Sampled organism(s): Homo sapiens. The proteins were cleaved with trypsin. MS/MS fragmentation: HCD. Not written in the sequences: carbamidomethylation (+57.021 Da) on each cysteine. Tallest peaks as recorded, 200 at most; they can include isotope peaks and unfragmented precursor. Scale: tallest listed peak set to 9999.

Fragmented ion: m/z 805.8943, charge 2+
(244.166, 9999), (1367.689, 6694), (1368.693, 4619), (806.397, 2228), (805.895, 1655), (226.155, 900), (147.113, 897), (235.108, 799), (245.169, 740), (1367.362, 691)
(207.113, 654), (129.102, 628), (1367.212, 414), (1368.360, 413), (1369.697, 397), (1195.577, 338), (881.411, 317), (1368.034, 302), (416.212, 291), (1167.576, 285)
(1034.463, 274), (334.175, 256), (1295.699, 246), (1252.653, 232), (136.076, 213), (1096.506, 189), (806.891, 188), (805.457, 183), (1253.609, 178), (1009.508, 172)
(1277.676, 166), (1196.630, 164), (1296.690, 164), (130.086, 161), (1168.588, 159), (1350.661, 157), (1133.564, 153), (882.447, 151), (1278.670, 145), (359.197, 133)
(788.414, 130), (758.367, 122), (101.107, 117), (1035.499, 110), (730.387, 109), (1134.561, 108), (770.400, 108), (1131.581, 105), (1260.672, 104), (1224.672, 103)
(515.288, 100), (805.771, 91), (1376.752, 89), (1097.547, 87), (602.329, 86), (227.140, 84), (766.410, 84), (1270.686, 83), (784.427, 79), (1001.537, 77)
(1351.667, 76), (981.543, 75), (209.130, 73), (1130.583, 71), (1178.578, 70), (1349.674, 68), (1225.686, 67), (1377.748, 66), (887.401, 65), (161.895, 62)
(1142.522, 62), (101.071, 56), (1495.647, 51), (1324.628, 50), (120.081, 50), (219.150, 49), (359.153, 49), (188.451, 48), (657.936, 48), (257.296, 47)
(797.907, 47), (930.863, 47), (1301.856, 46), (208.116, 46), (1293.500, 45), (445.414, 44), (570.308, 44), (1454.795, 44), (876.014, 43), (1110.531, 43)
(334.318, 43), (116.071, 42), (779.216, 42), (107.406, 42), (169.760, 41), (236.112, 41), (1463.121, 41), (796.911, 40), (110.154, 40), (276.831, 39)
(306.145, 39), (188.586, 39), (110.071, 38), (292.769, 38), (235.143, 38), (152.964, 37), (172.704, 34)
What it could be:
1) AYVFERDQSVGDPK	99%
PTMs: none
Calculated mass: 1609.7736 Da
Share of listed intensity explained: 52%
Organism: Homo sapiens
Peak identities: 147.113 (y1), 244.166 (y2), 359.197 (y3), 416.212 (y4), 515.288 (y5), 235.108 (b2), 334.175 (b3), 881.411 (b7), 1096.506 (b9), 1195.577 (b10), 129.102 (y1-H2O), 130.086 (y1-NH3), 226.155 (y2-H2O), 227.140 (y2-NH3), 207.113 (a2), 1167.576 (a10), 805.895 (parent++), 359.153 (int SVGD), 101.071 (imm Q), 101.107 (imm K), 120.081 (imm F), 136.076 (imm Y), 208.116 (a2 isotope), 236.112 (b2 isotope), 245.169 (y2 isotope), 806.397 (parent++ isotope), 1168.588 (a10 isotope)